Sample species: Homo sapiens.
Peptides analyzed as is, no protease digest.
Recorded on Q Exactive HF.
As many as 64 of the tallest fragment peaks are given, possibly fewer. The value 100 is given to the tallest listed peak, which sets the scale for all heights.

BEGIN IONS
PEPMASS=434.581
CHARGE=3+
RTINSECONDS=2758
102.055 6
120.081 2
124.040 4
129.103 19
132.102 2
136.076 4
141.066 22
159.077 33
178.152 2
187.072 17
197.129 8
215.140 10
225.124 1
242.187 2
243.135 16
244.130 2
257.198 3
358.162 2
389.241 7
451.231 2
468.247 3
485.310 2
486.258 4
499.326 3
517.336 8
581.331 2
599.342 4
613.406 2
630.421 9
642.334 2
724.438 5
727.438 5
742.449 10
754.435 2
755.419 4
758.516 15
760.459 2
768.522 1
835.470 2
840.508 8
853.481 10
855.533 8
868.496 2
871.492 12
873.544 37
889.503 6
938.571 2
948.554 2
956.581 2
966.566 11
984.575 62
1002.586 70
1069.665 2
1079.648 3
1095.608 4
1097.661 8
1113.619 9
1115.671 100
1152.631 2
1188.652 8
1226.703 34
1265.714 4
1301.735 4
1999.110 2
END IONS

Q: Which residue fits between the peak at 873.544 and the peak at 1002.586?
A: They sit 129.042 apart, and that matches glutamate (E) (residue mass 129.043).

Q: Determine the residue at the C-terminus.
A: Leucine or isoleucine (L/I)

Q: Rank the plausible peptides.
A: GEIEDKLKKEL 0.99

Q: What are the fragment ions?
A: 132.102 y1 | 389.241 y3 | 517.336 y4 | 630.421 y5 | 758.516 y6 | 873.544 y7 | 1002.586 y8 | 1115.671 y9 | 187.072 b2 | 243.135 y2-H2O | 499.326 y4-H2O | 855.533 y7-H2O | 984.575 y8-H2O | 1097.661 y9-H2O | 1226.703 y10-H2O | 1152.631 b10-H2O | 159.077 a2 | 1301.735 precursor | 242.187 internal-KL | 244.130 internal-DK | 257.198 internal-KK | 358.162 internal-IED | 485.310 internal-DKLK | 486.258 internal-IEDK | 102.055 imm E